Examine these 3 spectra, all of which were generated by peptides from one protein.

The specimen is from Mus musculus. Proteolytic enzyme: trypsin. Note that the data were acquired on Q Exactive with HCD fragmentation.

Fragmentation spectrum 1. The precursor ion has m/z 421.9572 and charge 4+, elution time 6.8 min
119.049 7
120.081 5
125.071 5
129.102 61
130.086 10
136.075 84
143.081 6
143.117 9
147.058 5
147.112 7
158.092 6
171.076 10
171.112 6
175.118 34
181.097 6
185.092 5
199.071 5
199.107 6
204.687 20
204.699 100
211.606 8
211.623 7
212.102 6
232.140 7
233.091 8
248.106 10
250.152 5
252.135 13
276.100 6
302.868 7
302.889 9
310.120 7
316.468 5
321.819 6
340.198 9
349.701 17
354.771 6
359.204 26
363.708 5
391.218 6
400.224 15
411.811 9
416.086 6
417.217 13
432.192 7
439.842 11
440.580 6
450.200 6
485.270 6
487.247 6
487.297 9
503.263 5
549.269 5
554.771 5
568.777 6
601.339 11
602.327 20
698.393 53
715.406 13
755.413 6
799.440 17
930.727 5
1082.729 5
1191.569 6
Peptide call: KSM(ox)SVYC(pam)TPNKPSR (confidence 90%)
Annotation:
mz,ion
175.12,y1
359.20,y3
487.30,y4
601.34,y5
698.39,y6
349.70,y6²⁺
799.44,y7
400.22,y7²⁺
487.25,y8²⁺
568.78,y9²⁺
450.20,b4
549.27,b5
158.09,y1-NH3
391.22,y7-H2O²⁺
199.11,b2-NH3
432.19,b4-H2O
485.27,b5-CH4SO
340.20,internal PNK
136.08,immonium Y

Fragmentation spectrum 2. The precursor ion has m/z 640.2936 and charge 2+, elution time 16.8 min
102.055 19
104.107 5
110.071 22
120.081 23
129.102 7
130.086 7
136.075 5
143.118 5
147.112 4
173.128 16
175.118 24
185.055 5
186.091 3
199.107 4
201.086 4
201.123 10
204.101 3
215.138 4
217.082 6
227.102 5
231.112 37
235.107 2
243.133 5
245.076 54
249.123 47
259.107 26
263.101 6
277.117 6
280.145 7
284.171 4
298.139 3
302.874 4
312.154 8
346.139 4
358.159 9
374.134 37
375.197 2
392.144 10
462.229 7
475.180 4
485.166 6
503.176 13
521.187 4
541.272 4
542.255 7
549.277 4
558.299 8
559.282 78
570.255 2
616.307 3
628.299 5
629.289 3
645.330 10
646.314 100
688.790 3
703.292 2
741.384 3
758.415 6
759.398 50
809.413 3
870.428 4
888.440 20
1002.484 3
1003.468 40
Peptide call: EFDELSPSAQ(deam)R (confidence 98%)
Annotation:
mz,ion
175.12,y1
375.20,y3
462.23,y4
559.28,y5
280.15,y5²⁺
646.31,y6
759.40,y7
888.44,y8
1003.47,y9
277.12,b2
392.14,b3
521.19,b4
541.27,y5-H2O
542.26,y5-NH3
628.30,y6-H2O
629.29,y6-NH3
741.38,y7-H2O
870.43,y8-H2O
259.11,b2-H2O
374.13,b3-H2O
503.18,b4-H2O
703.29,b6-H2O
102.06,a1
249.12,a2
173.13,internal LS-CO
201.09,internal AQ(deam)
201.12,internal LS
215.14,internal EL-CO
217.08,internal DE-CO
235.11,internal FD-CO
243.13,internal EL
245.08,internal DE
263.10,internal FD
358.16,internal DEL
120.08,immonium F

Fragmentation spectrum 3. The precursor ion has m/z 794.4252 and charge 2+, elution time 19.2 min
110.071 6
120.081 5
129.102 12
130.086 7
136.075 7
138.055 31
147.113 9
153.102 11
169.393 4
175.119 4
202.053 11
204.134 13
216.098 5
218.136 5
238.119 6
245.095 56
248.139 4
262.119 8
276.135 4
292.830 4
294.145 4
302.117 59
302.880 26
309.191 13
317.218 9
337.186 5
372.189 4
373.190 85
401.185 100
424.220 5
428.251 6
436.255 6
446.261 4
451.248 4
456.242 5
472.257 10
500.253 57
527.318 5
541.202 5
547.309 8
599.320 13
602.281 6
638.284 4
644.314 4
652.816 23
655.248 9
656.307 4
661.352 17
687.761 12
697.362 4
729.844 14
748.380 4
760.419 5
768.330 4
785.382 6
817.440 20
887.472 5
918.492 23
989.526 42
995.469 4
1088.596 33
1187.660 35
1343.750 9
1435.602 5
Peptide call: (+26)-AM(ox)GVVVATGVNTEIGK (confidence 90%)
Annotation:
mz,ion
147.11,y1
204.13,y2
317.22,y3
446.26,y4
547.31,y5
661.35,y6
760.42,y7
817.44,y8
918.49,y9
989.53,y10
1088.60,y11
1187.66,y12
1343.75,y14
245.10,b2
302.12,b3
401.19,b4
500.25,b5
599.32,b6
129.10,y1-H2O
130.09,y1-NH3
428.25,y4-H2O
238.12,b3-CH4SO
337.19,b4-CH4SO
436.26,b5-CH4SO
373.19,a4
472.26,a5
216.10,internal NT
372.19,internal TGVN

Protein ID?
Sarcoplasmic/endoplasmic reticulum calcium ATPase 2 (Atp2a2, O55143).

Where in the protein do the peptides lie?
AMGVVVATGVNTEIGK (219-234), KSMSVYCTPNKPSR (492-505), EFDELSPSAQR (656-666).

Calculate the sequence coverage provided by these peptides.
Sequence coverage: 41/1044 residues, 4%.